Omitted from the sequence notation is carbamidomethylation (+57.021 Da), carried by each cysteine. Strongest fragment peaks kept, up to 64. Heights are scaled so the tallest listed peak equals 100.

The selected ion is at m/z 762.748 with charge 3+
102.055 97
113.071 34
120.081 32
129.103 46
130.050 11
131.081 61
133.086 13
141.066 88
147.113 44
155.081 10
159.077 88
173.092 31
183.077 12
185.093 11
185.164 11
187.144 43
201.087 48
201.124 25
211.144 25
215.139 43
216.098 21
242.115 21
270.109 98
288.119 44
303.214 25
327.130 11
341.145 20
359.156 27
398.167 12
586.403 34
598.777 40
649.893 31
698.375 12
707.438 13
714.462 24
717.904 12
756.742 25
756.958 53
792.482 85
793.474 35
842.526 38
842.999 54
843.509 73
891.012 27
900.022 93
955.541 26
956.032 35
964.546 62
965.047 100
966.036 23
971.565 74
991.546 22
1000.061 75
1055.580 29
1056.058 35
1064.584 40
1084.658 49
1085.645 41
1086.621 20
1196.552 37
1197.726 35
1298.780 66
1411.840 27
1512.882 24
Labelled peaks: {"147.11": "y1 +K", "303.21": "y2 +R", "586.40": "y5 +GLI", "714.46": "y6 +Q", "842.53": "y7 +Q", "971.57": "y8 +E", "1197.73": "y10 +LL", "1298.78": "y11 +T", "649.89": "y11++", "756.96": "y13++ +TL", "792.48": "y14++ +A", "843.00": "y15++ +T", "900.02": "y16++ +N", "964.55": "y17++ +E", "1000.06": "y18++ +A", "1064.58": "y19++ +E", "159.08": "b2 +GT", "288.12": "b3 +E", "359.16": "b4 +A", "129.10": "y1-H2O", "891.01": "y16-H2O++", "955.54": "y17-H2O++", "956.03": "y17-NH3++", "991.55": "y18-NH3++", "1055.58": "y19-H2O++", "141.07": "b2-H2O", "270.11": "b3-H2O", "341.15": "b4-H2O", "131.08": "a2", "756.74": "p-H2O+++", "155.08": "internal TA-H2O", "173.09": "internal TA", "183.08": "internal EA-H2O", "187.14": "internal TL-CO", "201.09": "internal EA", "215.14": "internal TL", "216.10": "internal NT", "102.06": "E immonium", "965.05": "y17++ isotope"}
Best hit: GTEAENTATLTLLEQQGLIRK
Confidence: high, 99%
PTMs: none
Elemental formula: C97H168N28O35
Share of listed intensity explained: 74%
Protein's organism: Homo sapiens
Observed mass: 2285.222 Da

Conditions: The sample under study is from Homo sapiens. Experimental condition: method: Q Exactive, LC-MS/MS. Note that fragmentation was by HCD.